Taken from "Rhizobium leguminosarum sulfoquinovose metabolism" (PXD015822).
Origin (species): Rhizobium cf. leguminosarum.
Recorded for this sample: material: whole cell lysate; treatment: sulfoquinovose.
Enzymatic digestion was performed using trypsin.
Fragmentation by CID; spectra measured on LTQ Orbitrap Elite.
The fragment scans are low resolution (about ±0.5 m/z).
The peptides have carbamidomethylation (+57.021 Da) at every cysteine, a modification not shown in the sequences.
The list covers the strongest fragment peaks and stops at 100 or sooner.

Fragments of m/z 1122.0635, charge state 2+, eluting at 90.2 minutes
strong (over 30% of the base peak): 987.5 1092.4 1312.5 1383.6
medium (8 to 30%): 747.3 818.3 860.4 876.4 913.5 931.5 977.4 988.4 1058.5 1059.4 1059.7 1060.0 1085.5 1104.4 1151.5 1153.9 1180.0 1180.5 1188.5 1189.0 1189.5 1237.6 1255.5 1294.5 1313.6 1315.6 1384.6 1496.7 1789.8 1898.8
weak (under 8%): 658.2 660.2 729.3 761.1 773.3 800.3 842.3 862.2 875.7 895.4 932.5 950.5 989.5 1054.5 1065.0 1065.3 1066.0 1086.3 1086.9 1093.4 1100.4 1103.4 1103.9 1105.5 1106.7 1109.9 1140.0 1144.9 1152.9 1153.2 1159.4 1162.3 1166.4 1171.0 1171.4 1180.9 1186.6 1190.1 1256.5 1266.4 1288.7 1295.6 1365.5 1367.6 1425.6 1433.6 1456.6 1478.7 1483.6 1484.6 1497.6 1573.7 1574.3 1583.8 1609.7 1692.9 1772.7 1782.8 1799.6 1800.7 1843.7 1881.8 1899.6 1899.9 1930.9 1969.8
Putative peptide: AGAISAYLLAGYDTDTSEVAVR
Probability correct: 99%
Molecular formula: C98H155N25O35; Monoisotopic mass: 2242.1117 Da; Precursor mass error: +0.3 ppm; Explained intensity: 49%; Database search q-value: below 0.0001; Measured neutral mass: 2242.112 Da; Residues the ladder does not order: A1-G2, A3-I4, S5-A6, D15-T16, S17-V19, V21-R22
Explained peaks:
m/z 660.2: y6
m/z 876.4: y8
m/z 977.4: y9
m/z 1092.4: y10
m/z 1255.5: y11
m/z 1312.5: y12
m/z 1383.6: y13
m/z 1496.7: y14
m/z 1609.7: y15
m/z 1772.7: y16
m/z 1930.9: y18
m/z 1058.5: y20(2+)
m/z 747.3: b8
m/z 860.4: b9
m/z 931.5: b10
m/z 1151.5: b12
m/z 1367.6: b14
m/z 1583.8: b16
m/z 1898.8: b19
m/z 1969.8: b20
m/z 1294.5: y12-H2O
m/z 1365.5: y13-H2O
m/z 1478.7: y14-H2O
m/z 729.3: b8-H2O
m/z 842.3: b9-H2O
m/z 913.5: b10-H2O or y17-H2O(2+)
m/z 932.5: b10 13C
m/z 1093.4: y10 13C
m/z 1256.5: y11 13C
m/z 1295.6: y12-H2O 13C
m/z 1313.6: y12 13C
m/z 1384.6: y13 13C
m/z 1497.6: y14 13C
m/z 1899.6: b19 13C